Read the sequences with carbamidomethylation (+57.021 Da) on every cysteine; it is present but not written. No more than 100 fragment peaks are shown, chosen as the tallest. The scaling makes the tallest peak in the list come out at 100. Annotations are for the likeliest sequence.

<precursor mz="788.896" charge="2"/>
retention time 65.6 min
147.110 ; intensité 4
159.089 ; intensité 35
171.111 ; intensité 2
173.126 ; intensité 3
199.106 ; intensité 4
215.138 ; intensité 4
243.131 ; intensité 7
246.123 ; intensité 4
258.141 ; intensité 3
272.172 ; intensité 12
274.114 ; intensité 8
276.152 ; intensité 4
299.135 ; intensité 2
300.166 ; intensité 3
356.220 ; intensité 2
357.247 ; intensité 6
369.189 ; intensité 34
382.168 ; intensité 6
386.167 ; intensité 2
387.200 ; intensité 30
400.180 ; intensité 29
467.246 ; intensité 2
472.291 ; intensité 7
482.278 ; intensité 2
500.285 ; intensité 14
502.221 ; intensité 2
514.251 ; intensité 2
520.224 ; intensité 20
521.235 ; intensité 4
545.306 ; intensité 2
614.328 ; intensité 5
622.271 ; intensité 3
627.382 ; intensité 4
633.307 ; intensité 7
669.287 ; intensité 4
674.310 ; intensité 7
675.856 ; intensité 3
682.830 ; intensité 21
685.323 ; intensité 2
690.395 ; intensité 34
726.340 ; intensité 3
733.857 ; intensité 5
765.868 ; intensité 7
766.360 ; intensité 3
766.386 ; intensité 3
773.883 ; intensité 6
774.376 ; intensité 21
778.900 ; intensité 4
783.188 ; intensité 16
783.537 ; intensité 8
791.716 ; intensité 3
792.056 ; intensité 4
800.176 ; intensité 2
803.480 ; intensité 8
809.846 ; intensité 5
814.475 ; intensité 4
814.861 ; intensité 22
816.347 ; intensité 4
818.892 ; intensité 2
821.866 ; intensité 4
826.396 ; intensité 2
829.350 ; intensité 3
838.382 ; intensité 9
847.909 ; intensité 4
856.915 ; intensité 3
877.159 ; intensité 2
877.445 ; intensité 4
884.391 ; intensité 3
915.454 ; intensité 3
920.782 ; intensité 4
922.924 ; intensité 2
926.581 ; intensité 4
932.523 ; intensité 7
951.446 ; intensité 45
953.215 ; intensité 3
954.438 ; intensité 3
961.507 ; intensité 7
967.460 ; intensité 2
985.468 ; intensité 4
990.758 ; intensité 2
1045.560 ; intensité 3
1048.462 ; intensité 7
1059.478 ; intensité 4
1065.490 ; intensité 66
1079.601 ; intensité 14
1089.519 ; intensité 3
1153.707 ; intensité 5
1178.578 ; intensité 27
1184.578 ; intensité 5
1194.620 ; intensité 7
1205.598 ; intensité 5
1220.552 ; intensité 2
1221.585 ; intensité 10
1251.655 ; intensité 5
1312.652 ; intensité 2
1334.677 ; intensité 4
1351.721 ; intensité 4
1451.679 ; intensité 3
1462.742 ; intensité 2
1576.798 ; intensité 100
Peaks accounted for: 147.110 is y(1), 215.138 is a(2), 243.131 is b(2), 356.220 is b(3), 357.247 is y(3), 467.246 is b(4)-H2O, 545.306 is y(5), 685.323 is b(6)-H2O, 961.507 is y(9), 1089.519 is b(10), 1220.552 is b(11), 1221.585 is y(11), 1334.677 is y(12), 1576.798 is parent
Peptide call: ELIEMSESLGMPLK (high, 90%)
Monoisotopic mass: 1575.7888 Da | Share of listed intensity explained: 18% | Cleavages seen: 7 of 13 | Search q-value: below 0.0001 | Observed mass: 1575.777 Da | Order taken from the database: E1-L2, E4-M5, S6-L9, P12-L13

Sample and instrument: Biological source: Cuniculiplasma divulgatum. The study asks how the acidophilic archaeon Cuniculiplasma divulgatum responds to a short cold shock. Triplicate exponential cultures grown at 37 °C were split; one half was placed at 0 °C for 3 h while the other half stayed at 37 °C, and intracellular proteomes were compared by label-free quantification. Sample conditions: strain: S5 (JCM 30642T); material: cells; medium: modified DSMZ medium 88. Digestion enzyme: trypsin.